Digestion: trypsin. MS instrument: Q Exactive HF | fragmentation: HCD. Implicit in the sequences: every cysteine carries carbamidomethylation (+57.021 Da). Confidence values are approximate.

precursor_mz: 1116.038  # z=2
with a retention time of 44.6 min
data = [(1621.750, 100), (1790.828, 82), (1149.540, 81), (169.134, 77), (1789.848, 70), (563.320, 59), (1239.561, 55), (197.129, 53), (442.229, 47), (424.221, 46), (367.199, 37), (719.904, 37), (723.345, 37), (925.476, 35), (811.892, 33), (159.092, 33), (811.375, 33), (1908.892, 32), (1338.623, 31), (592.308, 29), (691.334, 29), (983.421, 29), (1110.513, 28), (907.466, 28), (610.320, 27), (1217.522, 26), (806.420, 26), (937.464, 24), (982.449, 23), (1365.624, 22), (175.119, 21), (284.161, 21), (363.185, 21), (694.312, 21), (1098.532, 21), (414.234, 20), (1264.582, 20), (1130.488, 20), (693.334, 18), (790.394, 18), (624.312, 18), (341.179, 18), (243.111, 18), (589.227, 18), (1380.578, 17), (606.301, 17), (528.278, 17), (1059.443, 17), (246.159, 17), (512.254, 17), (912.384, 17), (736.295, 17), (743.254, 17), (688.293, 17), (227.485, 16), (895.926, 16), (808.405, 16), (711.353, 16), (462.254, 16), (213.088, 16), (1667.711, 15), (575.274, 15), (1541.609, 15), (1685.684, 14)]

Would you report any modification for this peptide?
No, nothing to report.

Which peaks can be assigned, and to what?
367.199 [y3]; 563.320 [y5]; 723.345 [y6]; 982.449 [y8]; 1110.513 [y9]; 1239.561 [y10]; 1338.623 [y11]; 1621.750 [y13]; 811.375 [y13^2]; 1789.848 [y15]; 197.129 [b2]; 284.161 [b3]; 341.179 [b4]; 442.229 [b5]; 610.320 [b7]; 424.221 [b5-H2O]; 592.308 [b7-H2O]; 169.134 [a2]; 414.234 [a5]; 512.254 [internal-PWVE]; 159.092 [imm. W]

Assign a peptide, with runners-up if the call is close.
PVSGTPAPWVEQCVCPVGYK 99%

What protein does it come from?
Laminin subunit gamma-2 (LAMC2, A0AAA9ST58), residues 370 to 389.